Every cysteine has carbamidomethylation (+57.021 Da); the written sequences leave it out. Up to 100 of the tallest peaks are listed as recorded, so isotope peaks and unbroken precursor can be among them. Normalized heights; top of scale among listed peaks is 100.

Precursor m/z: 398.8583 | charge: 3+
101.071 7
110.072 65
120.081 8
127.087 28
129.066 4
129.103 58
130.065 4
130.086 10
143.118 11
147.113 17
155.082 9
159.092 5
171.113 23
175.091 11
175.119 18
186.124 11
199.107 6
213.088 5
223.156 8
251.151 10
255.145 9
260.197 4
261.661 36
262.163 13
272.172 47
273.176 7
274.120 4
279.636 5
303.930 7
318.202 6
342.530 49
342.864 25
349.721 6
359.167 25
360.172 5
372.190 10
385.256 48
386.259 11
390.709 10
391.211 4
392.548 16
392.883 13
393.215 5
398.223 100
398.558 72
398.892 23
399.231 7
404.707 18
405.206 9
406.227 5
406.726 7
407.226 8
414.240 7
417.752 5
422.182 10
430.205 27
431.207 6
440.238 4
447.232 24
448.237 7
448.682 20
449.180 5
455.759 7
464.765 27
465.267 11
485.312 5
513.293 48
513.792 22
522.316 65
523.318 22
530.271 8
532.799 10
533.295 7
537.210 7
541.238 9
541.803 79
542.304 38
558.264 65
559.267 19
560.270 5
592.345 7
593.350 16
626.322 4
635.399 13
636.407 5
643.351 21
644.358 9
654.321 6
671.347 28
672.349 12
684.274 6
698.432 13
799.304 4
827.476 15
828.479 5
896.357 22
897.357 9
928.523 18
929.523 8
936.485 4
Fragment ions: 175.119 (y_1 +R), 422.182 (y_3 +CS), 537.210 (y_4 +D), 684.274 (y_5 +F), 799.304 (y_6 +D), 896.357 (y_7 +P), 448.682 (y_7²⁺), 541.238 (y_9²⁺ +GK), 171.113 (b_2 +LG), 143.118 (a_2), 120.081 (imm F), 449.180 (y_7²⁺ 13C), 897.357 (y_7 13C)
Leading candidate: LGKPDFDCSR
Reliability: strong
PTMs: only the fixed ones; Chemical formula: C50H79N15O17S; Calculated monoisotopic mass: 1193.5499 Da; Bonds covered: 8 of 9; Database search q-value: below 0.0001; Protein: FAD-linked sulfhydryl oxidase ALR (Gfer, P56213); Residues: 174-183; Taxon: Mus musculus; Measured neutral mass: 1193.553 Da; Order not fixed by the main ion series: C8-S9
Likely co-fragmented peptide: RSDAQIHIPR, 3+, precursor 398.22. Ions: 272.172 (y_2), 359.167 (b_3), 385.256 (y_3), 430.205 (b_4), 522.316 (y_4), 558.264 (b_5), 635.399 (y_5), 671.347 (b_6)

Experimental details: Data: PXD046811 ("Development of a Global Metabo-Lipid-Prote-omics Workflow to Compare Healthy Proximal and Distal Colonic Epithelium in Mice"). The sample analysed here came from Mus musculus. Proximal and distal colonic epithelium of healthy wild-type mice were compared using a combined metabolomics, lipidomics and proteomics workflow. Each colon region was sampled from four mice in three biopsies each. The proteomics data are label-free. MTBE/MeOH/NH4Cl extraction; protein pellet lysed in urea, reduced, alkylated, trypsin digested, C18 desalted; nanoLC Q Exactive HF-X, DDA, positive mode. Sample conditions: genotype: wild type; health: healthy. Enzyme: trypsin. Measured on Q Exactive HF-X (HCD).